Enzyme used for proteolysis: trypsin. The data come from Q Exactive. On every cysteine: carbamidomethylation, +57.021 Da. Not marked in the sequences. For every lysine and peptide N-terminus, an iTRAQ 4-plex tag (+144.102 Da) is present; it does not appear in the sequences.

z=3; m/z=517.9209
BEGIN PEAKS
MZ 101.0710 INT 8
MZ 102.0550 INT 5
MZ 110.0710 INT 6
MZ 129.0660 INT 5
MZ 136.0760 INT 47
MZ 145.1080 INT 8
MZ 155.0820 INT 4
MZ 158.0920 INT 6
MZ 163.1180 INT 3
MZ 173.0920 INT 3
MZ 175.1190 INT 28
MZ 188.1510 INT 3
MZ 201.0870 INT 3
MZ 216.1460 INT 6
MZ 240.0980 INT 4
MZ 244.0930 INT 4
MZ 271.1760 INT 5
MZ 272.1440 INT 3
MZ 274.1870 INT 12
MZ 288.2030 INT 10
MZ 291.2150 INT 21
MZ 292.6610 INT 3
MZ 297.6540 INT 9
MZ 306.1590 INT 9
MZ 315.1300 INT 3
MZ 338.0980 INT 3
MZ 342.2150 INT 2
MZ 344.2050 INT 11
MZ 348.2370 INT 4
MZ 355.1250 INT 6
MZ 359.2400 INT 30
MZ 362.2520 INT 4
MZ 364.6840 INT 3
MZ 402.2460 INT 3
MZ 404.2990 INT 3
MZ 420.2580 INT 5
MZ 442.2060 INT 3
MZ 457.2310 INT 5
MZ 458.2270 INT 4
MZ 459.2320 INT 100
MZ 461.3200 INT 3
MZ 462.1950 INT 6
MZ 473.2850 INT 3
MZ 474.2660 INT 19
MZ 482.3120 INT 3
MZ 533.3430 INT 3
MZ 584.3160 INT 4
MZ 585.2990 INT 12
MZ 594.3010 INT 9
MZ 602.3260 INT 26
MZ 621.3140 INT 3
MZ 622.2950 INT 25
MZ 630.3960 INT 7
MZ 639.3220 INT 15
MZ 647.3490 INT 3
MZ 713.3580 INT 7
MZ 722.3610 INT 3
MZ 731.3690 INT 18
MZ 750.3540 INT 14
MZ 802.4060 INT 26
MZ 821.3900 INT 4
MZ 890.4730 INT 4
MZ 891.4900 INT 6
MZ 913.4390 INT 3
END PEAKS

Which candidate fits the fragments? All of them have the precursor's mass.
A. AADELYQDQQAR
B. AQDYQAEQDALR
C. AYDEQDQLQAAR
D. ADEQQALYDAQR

B, namely AQDYQAEQDALR. Looking at matched b and y ions, we get 2 for A, 13 for B, 2 for C and 2 for D.

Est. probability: 99%
Fragment assignments:
y1	175.1190
y2	288.2030
y3	359.2400
y4	474.2660
y5	602.3260
y6	731.3690
y7	802.4060
b1	216.1460
b2	344.2050
b3	459.2320
b4	622.2950
b5	750.3540
b6	821.3900
y1-NH3	158.0920
y2-NH3	271.1760
y3-NH3	342.2150
y5-H2O	584.3160
y5-NH3	585.2990
y5-H2O(2+)	292.6610
y6-H2O	713.3580
y8-NH3	913.4390
b3-NH3	442.2060
a1	188.1510
a4	594.3010
a5	722.3610
internal-AE-CO	173.0920
internal-AE	201.0870
internal-QD	244.0930
internal-QDA	315.1300
imm Q	101.0710
imm E	102.0550
imm Y	136.0760
cleaved tag	145.1080